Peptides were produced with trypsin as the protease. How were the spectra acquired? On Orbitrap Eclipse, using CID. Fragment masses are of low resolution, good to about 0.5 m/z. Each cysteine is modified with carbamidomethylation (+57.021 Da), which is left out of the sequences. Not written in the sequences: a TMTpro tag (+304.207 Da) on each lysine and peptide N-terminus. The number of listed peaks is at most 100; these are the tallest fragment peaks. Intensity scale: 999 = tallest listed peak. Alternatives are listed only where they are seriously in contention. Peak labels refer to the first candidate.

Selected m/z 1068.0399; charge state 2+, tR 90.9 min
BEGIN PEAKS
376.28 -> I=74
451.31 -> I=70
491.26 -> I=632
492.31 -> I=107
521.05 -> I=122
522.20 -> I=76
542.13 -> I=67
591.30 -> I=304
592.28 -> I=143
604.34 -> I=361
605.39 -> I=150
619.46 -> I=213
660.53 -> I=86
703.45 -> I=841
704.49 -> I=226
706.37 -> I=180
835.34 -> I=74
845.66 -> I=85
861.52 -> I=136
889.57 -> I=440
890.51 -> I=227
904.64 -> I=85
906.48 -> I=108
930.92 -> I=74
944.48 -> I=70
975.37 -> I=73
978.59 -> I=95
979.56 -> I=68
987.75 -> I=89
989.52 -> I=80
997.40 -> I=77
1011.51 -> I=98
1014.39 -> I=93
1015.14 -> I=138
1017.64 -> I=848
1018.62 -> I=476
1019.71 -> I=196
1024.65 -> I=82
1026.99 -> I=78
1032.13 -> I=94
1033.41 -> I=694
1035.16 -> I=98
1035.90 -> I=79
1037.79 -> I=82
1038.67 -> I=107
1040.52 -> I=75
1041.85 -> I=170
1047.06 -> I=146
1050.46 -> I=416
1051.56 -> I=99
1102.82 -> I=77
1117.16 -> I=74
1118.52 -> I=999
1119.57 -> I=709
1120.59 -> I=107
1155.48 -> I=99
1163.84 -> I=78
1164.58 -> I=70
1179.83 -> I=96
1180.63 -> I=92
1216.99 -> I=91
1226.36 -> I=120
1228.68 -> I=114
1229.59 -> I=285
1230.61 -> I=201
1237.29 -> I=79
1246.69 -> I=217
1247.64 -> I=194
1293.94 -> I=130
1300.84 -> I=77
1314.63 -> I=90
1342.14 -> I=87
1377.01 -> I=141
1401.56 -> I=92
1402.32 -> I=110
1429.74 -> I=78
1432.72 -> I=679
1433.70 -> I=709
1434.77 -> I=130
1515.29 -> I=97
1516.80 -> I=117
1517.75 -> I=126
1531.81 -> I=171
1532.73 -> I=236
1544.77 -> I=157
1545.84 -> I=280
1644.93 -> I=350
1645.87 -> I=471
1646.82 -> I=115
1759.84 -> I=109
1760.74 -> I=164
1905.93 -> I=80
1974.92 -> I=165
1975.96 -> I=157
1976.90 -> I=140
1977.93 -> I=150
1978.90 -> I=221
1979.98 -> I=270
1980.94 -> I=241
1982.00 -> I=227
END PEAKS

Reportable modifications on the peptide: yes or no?
Negative.

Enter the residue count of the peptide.
15 residues in total.

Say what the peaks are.
376.28 b1, 491.26 b2, 492.31 b2 isotope, 591.30 y5, 592.28 y5 isotope, 604.34 b3, 605.39 b3 isotope, 703.45 b4, 704.49 b4 isotope, 706.37 y6, 835.34 y7, 861.52 a5, 889.57 b5, 890.51 b5 isotope, 989.52 a6, 1017.64 b6, 1018.62 b6 isotope, 1118.52 y9, 1119.57 y9 isotope, 1229.59 y10-NH3, 1230.61 y10-NH3 isotope, 1246.69 y10, 1247.64 y10 isotope, 1300.84 b8, 1429.74 b9, 1432.72 y11, 1433.70 y11 isotope, 1516.80 a10, 1531.81 y12, 1544.77 b10, 1644.93 y13, 1759.84 y14

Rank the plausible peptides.
ADLVWQPWEDLESSR - 99%

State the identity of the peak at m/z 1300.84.
m/z 1300.84 is assigned as b8, that is, the first 8 residues (ADLVWQPW), charge 1+.

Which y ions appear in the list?
y5, y6, y7, y9, y10, y11, y12, y13 and y14.

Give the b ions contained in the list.
b1, b2, b3, b4, b5, b6, b8, b9 and b10.